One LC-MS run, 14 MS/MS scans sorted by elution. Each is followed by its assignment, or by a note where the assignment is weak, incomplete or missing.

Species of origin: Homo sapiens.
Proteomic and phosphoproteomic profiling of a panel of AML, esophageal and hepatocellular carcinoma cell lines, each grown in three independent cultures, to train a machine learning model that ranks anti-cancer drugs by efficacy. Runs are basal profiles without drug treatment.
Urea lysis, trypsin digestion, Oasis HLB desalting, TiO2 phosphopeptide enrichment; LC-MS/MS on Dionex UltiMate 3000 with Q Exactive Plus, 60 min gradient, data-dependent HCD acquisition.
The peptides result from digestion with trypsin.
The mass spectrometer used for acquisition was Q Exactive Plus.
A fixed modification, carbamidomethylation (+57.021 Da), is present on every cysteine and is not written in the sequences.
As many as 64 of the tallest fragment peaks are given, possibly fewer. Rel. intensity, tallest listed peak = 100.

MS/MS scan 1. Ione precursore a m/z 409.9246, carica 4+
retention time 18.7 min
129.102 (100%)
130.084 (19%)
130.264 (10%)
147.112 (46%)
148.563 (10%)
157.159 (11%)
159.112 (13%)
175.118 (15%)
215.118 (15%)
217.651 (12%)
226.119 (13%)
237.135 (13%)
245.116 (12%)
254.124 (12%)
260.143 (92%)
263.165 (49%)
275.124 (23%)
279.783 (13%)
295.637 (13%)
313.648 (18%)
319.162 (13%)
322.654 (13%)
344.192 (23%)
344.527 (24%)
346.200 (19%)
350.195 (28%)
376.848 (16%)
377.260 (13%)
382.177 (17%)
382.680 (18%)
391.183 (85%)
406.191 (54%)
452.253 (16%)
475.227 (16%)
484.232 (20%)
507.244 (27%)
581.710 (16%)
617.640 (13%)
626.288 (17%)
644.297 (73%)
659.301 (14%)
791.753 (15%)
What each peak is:
147.112 y1
319.162 y3
406.191 y4
507.244 y5
254.124 y5^2+
644.297 y6
322.654 y6^2+
391.183 y7^2+
484.232 y9^2+
260.143 b2
129.102 y1-H2O
130.084 y1-NH3
245.116 y2-NH3
626.288 y6-H2O
313.648 y6-H2O^2+
382.177 y7-H2O^2+
475.227 y9-H2O^2+
237.135 internal VH
275.124 internal HH
Leading candidate: KMS(ph)QDSVHHTSGDK, strong, 85%; KMSQDS(ph)VHHTSGDK, very weak, 10%

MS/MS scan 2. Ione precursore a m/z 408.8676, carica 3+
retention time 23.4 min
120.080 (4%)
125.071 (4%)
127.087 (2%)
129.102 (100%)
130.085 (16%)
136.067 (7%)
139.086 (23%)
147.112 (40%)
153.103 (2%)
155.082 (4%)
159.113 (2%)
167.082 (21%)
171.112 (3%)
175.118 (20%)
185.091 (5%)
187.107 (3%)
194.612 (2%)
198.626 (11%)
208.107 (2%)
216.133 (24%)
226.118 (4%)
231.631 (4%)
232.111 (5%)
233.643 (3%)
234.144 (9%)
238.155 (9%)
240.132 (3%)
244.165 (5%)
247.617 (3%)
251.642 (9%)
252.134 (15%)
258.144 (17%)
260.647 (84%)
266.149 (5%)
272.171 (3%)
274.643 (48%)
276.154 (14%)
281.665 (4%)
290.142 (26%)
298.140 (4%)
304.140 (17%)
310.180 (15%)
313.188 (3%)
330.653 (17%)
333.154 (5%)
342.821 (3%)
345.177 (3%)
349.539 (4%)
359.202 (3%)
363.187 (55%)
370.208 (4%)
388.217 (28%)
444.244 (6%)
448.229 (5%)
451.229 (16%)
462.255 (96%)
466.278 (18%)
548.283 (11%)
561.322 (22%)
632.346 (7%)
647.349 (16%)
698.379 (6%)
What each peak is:
147.112 y1
276.154 y2
363.187 y3
462.255 y4
231.631 y4^2+
561.322 y5
216.133 b2
313.188 b3
129.102 y1-H2O
130.085 y1-NH3
258.144 y2-H2O
345.177 y3-H2O
444.244 y4-H2O
Leading candidate: SKPSS(ph)PVVSEK, moderate, 70%; SKPS(ph)SPVVSEK, very weak, 25%

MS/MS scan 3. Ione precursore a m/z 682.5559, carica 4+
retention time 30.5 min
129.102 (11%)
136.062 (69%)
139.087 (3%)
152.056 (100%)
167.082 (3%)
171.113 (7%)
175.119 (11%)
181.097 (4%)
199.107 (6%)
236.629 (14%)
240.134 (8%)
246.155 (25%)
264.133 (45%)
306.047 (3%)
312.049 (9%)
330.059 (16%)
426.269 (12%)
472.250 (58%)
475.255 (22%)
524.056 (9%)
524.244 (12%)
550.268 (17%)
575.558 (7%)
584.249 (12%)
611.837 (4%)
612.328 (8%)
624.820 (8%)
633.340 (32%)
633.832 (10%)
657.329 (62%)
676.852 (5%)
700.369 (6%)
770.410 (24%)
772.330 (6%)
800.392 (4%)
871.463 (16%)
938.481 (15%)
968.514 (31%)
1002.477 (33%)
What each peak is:
175.119 y1
246.155 y2
472.250 y4
236.629 y4^2+
657.329 y6
770.410 y7
871.463 y8
968.514 y9
240.134 b2-NH3
Leading candidate: QKSS(ph)PVNNHHS(ph)PGQTPTLGQPEAR, very weak, 30%; QKSSPVNNHHS(ph)PGQT(ph)PTLGQPEAR, very weak, 20%; QKSS(ph)PVNNHHSPGQT(ph)PTLGQPEAR, very weak, 15%; QKS(ph)SPVNNHHS(ph)PGQTPTLGQPEAR, very weak, 5%

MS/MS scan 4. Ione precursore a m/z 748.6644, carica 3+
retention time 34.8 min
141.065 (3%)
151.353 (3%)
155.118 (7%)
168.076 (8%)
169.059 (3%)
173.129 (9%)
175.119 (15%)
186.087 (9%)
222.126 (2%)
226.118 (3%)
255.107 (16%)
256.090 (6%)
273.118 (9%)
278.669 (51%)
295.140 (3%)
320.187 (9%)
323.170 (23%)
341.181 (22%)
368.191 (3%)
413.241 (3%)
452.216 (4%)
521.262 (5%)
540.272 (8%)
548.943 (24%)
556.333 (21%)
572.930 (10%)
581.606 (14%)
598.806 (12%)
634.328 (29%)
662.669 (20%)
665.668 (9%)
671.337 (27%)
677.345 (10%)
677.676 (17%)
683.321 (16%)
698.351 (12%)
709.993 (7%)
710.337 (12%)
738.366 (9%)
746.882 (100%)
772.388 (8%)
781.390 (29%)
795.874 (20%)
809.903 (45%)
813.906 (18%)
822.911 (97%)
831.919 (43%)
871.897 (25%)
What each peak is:
175.119 y1
556.333 y4
278.669 y4^2+
683.321 y11^2+
795.874 y13^2+
186.087 b2
273.118 b3
320.187 y5-H3PO4^2+
413.241 y7-H3PO4^2+
598.806 y10-H3PO4^2+
634.328 y11-H3PO4^2+
698.351 y12-H3PO4^2+
746.882 y13-H3PO4^2+
168.076 b2-H2O
169.059 b2-NH3
255.107 b3-H2O
256.090 b3-NH3
368.191 b4-H2O
781.390 b8-H3PO4
226.118 internal PQ
Leading candidate: QGSITS(ph)PQANEQSVT(ph)PQRR, strong, 85%; QGSIT(ph)SPQANEQSVT(ph)PQRR, very weak, 5%; QGSITS(ph)PQANEQS(ph)VTPQRR, very weak, 5%

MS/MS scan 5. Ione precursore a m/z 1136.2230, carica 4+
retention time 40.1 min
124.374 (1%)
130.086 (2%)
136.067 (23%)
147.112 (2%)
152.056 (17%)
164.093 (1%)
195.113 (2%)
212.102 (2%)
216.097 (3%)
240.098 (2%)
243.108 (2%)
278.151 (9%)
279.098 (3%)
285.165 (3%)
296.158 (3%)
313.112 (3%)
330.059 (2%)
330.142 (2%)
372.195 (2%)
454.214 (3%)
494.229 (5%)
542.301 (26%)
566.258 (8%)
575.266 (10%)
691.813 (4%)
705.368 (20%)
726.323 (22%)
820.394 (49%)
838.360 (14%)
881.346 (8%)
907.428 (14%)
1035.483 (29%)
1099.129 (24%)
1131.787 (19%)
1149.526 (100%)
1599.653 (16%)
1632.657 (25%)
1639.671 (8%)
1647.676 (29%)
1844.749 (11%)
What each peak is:
147.112 y1
278.151 y2
494.229 y4
838.360 y7
1632.657 y14
1844.749 y16
1131.787 y29^3+
285.165 b2
372.195 b3
542.301 b5
705.368 b6
820.394 b7
907.428 b8
454.214 b8^2+
1035.483 b9
1149.526 b10
575.266 b10^2+
130.086 y1-NH3
1599.653 y28-H3PO4^2+
1639.671 y28-H2O^2+
566.258 b10-H2O^2+
195.113 internal PP
212.102 internal NP
216.097 internal QS
243.108 internal QN
279.098 internal YD
296.158 internal PPT
330.142 internal SQN
Leading candidate: RQSGLYDSQNPPTVNNCAQDRES(ph)PDGSYTEEQSQESEMK, moderate, 70%; RQSGLYDSQNPPT(ph)VNNCAQDRESPDGSYTEEQSQESEMK, very weak, 10%

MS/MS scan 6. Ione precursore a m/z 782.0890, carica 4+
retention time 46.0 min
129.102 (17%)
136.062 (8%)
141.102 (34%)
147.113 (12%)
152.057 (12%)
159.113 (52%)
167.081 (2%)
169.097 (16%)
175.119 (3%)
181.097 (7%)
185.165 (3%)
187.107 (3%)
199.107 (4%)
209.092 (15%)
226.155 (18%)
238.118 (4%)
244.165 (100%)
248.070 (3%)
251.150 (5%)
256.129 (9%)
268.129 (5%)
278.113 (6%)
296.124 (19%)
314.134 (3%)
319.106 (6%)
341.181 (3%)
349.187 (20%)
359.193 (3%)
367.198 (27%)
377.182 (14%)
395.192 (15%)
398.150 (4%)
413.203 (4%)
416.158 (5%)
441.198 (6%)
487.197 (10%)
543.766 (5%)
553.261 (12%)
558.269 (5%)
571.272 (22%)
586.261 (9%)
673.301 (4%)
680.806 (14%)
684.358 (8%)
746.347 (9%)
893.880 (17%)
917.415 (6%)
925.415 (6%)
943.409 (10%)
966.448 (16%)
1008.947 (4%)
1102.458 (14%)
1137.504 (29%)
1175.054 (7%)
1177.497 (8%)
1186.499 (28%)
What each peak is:
147.113 y1
244.165 y2
359.193 y3
571.272 y5
684.358 y6
314.134 b3
413.203 b4
129.102 y1-H2O
226.155 y2-H2O
341.181 y3-H2O
553.261 y5-H2O
209.092 b2-H2O
296.124 b3-H2O
395.192 b4-H2O
199.107 a2
238.118 internal PAS-H2O
256.129 internal PAS
319.106 internal ASC
416.158 internal PASC
441.198 internal LPDD
487.197 internal PASCA
Leading candidate: EPSVPASCAVSATYERS(ph)PS(ph)PAHLPDDPK, very weak, 25%; EPSVPAS(ph)CAVSATYERSPS(ph)PAHLPDDPK, very weak, 15%; EPSVPAS(ph)CAVSATYERS(ph)PSPAHLPDDPK, very weak, 15%; EPSVPASCAVS(ph)ATYERSPS(ph)PAHLPDDPK, very weak, 5%

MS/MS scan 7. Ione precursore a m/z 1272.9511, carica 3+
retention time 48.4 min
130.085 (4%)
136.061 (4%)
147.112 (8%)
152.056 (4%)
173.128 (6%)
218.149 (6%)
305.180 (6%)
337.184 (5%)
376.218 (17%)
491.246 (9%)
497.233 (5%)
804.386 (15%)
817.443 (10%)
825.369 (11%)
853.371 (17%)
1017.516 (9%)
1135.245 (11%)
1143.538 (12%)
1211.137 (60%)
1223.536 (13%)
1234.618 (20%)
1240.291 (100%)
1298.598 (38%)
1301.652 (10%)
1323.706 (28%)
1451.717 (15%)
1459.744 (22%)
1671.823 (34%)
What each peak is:
147.112 y1
218.149 y2
305.180 y3
376.218 y4
491.246 y5
817.443 y9
1017.516 y11
1301.652 y14
1211.137 y25^2+
825.369 b16^2+
130.085 y1-NH3
1323.706 y27-H3PO4^2+
497.233 b6-H2O
1298.598 b14-H3PO4
1451.717 b30-H3PO4^2+
173.128 a2
1240.291 parent-H3PO4^3+
Leading candidate: SLDGAAAVDSADRS(ph)PRPTSAPAITQGQVAEGGVLDASAK, moderate, 65%; S(ph)LDGAAAVDSADRSPRPTSAPAITQGQVAEGGVLDASAK, very weak, 10%

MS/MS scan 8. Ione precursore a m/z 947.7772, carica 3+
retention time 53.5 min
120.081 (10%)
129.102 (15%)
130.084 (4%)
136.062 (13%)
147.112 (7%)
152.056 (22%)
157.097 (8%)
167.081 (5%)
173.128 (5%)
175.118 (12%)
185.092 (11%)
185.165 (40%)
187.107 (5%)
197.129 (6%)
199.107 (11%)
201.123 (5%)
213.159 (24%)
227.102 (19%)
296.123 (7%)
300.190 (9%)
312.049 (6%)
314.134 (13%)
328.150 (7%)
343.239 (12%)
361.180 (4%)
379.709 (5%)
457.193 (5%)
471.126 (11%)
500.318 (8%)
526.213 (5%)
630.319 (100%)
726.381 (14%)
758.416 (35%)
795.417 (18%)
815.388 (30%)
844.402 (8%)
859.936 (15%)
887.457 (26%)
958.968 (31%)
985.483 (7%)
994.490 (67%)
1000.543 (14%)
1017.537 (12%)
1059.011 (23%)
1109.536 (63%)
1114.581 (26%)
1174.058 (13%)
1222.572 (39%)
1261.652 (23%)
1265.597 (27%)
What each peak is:
175.118 y1
361.180 y3
630.319 y6
758.416 y7
379.709 y7^2+
887.457 y8
1000.543 y9
1114.581 y10
1261.652 y11
795.417 y14^2+
859.936 y15^2+
213.159 b2
300.190 b3
958.968 y17-H3PO4^2+
994.490 y18-H3PO4^2+
1059.011 y19-H3PO4^2+
1109.536 y20-H3PO4^2+
1174.058 y21-H3PO4^2+
1222.572 y22-H3PO4^2+
185.165 a2
157.097 internal SP-CO
167.081 internal SP-H2O
173.128 internal SL-CO
185.092 internal SP
187.107 internal VS
199.107 internal PE-CO
201.123 internal SL
227.102 internal PE
296.123 internal SPE-H2O
314.134 internal SPE
328.150 internal PET
457.193 internal PETE
120.081 immonium F
Leading candidate: LVSPETEAS(ph)EESLQFNLEKPATGER, very strong, 98%

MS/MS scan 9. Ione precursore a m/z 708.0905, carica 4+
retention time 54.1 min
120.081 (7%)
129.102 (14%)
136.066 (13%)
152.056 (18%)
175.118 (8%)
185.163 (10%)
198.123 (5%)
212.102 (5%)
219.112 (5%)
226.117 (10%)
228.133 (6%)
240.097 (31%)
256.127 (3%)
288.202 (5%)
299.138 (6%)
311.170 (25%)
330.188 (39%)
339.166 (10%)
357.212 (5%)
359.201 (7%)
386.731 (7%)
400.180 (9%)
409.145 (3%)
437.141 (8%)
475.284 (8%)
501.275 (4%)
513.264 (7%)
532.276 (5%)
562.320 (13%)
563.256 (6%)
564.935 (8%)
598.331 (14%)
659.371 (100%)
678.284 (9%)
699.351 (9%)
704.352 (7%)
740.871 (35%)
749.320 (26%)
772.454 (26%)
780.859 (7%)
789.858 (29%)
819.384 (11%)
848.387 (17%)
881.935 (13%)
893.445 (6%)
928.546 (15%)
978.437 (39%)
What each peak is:
475.284 y4
562.320 y5
659.371 y6
330.188 y6^2+
772.454 y7
386.731 y7^2+
928.546 y9
357.212 b3
129.102 y1-H2O
226.117 b2-H2O
699.351 b13-H3PO4^2+
789.858 b14-H3PO4^2+
400.180 internal PSSQ
513.264 internal PSSQL
Leading candidate: KDLS(ph)LGLDDSRTNT(ph)PQGVLPSSQLK, weak, 55%; KDLSLGLDDS(ph)RTNT(ph)PQGVLPSSQLK, very weak, 25%; KDLSLGLDDSRT(ph)NT(ph)PQGVLPSSQLK, very weak, 5%

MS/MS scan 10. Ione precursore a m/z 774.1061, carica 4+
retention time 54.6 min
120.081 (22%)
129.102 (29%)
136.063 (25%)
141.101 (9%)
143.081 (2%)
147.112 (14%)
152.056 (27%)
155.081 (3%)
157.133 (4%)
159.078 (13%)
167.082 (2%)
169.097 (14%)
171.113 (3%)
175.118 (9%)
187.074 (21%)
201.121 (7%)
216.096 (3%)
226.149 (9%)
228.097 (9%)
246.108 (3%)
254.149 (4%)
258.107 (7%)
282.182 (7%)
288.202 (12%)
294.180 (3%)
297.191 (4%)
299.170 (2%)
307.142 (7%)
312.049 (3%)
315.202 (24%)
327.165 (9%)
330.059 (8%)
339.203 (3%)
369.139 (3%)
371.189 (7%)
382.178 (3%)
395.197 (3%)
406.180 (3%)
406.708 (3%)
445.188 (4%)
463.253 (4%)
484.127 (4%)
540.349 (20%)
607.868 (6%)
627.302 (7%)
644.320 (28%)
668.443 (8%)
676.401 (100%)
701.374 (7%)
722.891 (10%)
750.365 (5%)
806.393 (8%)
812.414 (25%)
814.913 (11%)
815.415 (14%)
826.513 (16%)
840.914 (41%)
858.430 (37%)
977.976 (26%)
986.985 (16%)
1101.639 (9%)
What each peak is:
147.112 y1
315.202 y3
540.349 y5
668.443 y6
826.513 y8
1101.639 y10
607.868 y11^2+
722.891 y13^2+
129.102 y1-H2O
201.121 y2-NH3
297.191 y3-H2O
814.913 y15-H3PO4^2+
858.430 y16-H3PO4^2+
986.985 y19-H3PO4^2+
644.320 b6-H3PO4
371.189 b7-H3PO4^2+
812.414 b8-H3PO4
406.708 b8-H3PO4^2+
463.253 b9-H3PO4^2+
258.107 internal GEA
282.182 internal PAL
339.203 internal PALG
120.081 immonium F
815.415 y15-H3PO4^2+ 13C
Leading candidate: AKS(ph)PMFPALGEASS(ph)DDDLFQSAKPKPAK, strong, 85%; AKS(ph)PMFPALGEAS(ph)SDDDLFQSAKPKPAK, very weak, 15%

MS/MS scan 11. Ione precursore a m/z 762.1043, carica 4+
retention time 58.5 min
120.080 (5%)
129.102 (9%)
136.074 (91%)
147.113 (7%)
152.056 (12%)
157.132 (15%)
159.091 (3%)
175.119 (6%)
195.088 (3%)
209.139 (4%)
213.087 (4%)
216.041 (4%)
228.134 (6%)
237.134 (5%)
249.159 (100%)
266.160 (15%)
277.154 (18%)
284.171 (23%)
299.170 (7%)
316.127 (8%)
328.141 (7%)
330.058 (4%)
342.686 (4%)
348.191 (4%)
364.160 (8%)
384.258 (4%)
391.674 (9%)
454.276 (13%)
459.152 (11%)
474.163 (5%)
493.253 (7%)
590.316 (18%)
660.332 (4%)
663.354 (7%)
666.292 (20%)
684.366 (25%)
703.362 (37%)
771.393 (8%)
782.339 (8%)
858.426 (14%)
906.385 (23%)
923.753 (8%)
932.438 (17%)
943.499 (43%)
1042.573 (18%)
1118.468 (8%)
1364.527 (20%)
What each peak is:
147.113 y1
284.171 y2
454.276 y4
943.499 y9
1042.573 y10
590.316 y11^2+
703.362 y13^2+
932.438 y17^2+
923.753 y25^3+
277.154 b2
348.191 b3
129.102 y1-H2O
266.160 y2-H2O
249.159 a2
195.088 internal GH
209.139 internal HV-CO
213.087 internal PD
228.134 internal NL
237.134 internal HV
299.170 internal IAN
364.160 internal PEH
459.152 internal PDMD
120.080 immonium F
136.074 immonium Y
216.041 immonium Y(ph)
Leading candidate: YIANLGHGLY(ph)PDMDPEHVGAFVDAVHK, strong, 90%

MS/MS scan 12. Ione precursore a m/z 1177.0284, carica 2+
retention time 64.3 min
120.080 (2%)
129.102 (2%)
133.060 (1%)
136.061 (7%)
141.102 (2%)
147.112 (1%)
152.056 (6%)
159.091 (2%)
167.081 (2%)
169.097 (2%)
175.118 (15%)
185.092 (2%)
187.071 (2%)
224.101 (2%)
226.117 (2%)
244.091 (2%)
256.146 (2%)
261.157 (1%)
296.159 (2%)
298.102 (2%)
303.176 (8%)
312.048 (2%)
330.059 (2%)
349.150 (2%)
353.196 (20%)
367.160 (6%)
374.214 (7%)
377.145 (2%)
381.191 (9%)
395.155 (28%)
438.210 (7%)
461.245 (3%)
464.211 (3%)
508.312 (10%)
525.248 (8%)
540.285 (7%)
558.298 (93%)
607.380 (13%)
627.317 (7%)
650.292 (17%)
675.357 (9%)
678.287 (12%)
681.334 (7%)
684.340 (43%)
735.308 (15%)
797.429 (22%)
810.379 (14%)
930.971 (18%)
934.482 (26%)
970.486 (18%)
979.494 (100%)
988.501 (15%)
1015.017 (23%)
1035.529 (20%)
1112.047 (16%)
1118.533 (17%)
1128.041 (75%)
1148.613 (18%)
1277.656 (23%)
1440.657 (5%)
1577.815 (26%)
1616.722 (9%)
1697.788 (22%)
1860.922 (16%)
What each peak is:
175.118 y1
303.176 y2
374.214 y3
461.245 y4
558.298 y5
298.102 b3
395.155 b4
678.287 b6
735.308 b7
540.285 y5-H2O
627.317 y6-H3PO4
684.340 y7-H3PO4
797.429 y8-H3PO4
934.482 y9-H3PO4
1035.529 y10-H3PO4
1148.613 y11-H3PO4
1277.656 y12-H3PO4
1860.922 y18-H3PO4
930.971 y18-H3PO4^2+
979.494 y19-H3PO4^2+
1015.017 y20-H3PO4^2+
377.145 b4-H2O
1440.657 b14-H2O
1697.788 b17-H3PO4
367.160 a4
650.292 a6
1128.041 parent-H3PO4^2+
141.102 internal AP-CO
167.081 internal PS-H2O
169.097 internal AP
185.092 internal PS
187.071 internal DA
381.191 internal PPW
438.210 internal PPWG
525.248 internal PPWGS
159.091 immonium W
Leading candidate: (pyro)-QDAPPWGSGVELTHLGS(ph)PSAQR, very strong, 99%

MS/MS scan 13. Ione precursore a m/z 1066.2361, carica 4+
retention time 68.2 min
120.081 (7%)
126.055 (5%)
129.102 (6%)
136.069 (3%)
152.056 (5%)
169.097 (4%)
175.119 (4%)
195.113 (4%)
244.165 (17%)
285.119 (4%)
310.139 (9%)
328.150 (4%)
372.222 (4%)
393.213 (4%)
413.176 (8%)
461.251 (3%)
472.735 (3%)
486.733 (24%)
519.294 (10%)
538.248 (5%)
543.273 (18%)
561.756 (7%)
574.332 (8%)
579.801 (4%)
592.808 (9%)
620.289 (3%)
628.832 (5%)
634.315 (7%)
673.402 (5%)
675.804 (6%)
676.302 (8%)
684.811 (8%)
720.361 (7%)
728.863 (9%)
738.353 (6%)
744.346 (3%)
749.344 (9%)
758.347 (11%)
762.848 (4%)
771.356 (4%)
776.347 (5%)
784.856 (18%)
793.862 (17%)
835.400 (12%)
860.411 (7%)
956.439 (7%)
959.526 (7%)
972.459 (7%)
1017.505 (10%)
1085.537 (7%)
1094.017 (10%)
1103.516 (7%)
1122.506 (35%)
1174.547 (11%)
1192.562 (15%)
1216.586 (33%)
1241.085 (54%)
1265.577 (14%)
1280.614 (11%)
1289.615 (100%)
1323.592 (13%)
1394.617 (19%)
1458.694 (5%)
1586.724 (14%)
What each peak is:
244.165 y2
372.222 y4
519.294 y5
634.315 y6
749.344 y7
1122.506 y10
561.756 y10^2+
1323.592 y12
1394.617 y13
620.289 y17^3+
1192.562 y22^2+
1241.085 y23^2+
1289.615 y24^2+
129.102 y1-H2O
1280.614 y24-H2O^2+
285.119 b3-H3PO4
413.176 b4-H3PO4
684.811 b13-H3PO4^2+
758.347 b14-H3PO4^2+
1586.724 b15-H3PO4
793.862 b15-H3PO4^2+
169.097 internal PA
195.113 internal PP
393.213 internal PPPT
120.081 immonium F
Leading candidate: S(ph)NTQGPAYSHLTEFAPPPTPMVDHLVASNPFEDDFGAPK, very weak, 35%; SNTQGPAYS(ph)HLTEFAPPPTPMVDHLVASNPFEDDFGAPK, very weak, 25%; SNT(ph)QGPAYSHLTEFAPPPTPMVDHLVASNPFEDDFGAPK, very weak, 20%; SNTQGPAYSHLT(ph)EFAPPPTPMVDHLVASNPFEDDFGAPK, very weak, 10%

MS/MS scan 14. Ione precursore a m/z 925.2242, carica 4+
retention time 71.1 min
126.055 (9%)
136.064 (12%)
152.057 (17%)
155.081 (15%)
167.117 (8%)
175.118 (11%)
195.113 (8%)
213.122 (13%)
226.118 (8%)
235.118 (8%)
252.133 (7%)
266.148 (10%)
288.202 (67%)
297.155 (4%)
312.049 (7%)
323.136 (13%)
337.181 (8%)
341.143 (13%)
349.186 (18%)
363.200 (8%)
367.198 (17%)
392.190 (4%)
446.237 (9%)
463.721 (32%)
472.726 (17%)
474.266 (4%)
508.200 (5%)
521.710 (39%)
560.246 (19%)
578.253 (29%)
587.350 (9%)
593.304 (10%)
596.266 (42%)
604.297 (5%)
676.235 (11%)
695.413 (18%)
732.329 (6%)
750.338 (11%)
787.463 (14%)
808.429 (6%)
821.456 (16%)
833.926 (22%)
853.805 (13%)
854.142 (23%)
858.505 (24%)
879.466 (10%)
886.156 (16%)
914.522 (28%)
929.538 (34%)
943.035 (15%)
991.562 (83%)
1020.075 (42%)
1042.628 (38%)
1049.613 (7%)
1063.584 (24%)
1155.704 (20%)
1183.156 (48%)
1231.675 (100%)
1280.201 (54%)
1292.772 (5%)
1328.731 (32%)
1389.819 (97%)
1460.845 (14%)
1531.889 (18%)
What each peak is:
175.118 y1
288.202 y2
474.266 y4
587.350 y5
787.463 y7
858.505 y8
929.538 y9
1042.628 y10
1155.704 y11
1292.772 y12
1389.819 y13
695.413 y13^2+
1460.845 y14
1531.889 y15
914.522 y19^2+
943.035 y20^2+
991.562 y21^2+
1020.075 y22^2+
1063.584 y23^2+
1183.156 y26^2+
1231.675 y27^2+
821.456 y27^3+
1280.201 y28^2+
853.805 y28^3+
1328.731 y29^2+
886.156 y29^3+
341.143 b4-H3PO4
596.266 b7-H3PO4
676.235 b7-H2O
750.338 b9-H3PO4
155.081 internal PG
167.117 internal PP-CO
195.113 internal PP
226.118 internal PGA
235.118 internal PH
252.133 internal PGP
266.148 internal PPA
297.155 internal PGAA
349.186 internal PGPP
363.200 internal PPPA
446.237 internal PGPPP
854.142 y28^3+ 13C
Leading candidate: EAAS(ph)PGTPGPPPPPPAASGPGPGAAAAPHLLAASILADLR, strong, 90%; EAASPGT(ph)PGPPPPPPAASGPGPGAAAAPHLLAASILADLR, very weak, 10%